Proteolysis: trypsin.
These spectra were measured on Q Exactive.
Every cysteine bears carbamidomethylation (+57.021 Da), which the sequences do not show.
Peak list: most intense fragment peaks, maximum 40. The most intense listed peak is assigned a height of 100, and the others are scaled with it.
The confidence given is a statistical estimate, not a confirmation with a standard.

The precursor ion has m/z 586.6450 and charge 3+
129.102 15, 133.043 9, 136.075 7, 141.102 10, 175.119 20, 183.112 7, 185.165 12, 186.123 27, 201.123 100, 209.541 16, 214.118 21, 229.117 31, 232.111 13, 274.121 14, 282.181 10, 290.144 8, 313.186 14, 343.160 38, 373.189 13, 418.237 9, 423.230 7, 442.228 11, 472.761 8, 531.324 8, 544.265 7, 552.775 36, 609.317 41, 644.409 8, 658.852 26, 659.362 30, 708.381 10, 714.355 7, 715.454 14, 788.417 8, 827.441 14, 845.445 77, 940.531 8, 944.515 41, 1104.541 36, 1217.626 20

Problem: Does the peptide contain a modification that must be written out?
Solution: No, none to report.

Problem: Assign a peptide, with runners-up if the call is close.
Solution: DLNVVLCVGEQLKDR
Posterior probability: 0.99

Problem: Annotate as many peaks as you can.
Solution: 133.043 immonium C(cam), 175.119 y1, 186.123 NV-28 internal, 201.123 a2, 214.118 NV internal, 229.117 b2, 274.121 LC internal, 290.144 y2, 313.186 NVV internal, 343.160 b3, 373.189 VLC internal, 418.237 y3, 423.230 y7^2, 442.228 b4, 472.761 y8^2, 531.324 y4, 544.265 y9-17^2, 552.775 y9^2, 609.317 y10^2, 658.852 y11^2, 708.381 y12^2, 788.417 y6, 827.441 y7-18, 845.445 y7, 944.515 y8, 1104.541 y9, 1217.626 y10

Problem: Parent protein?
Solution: Triosephosphate isomerase (TGGT1_225930, A0A125YV67), residues 121 to 135.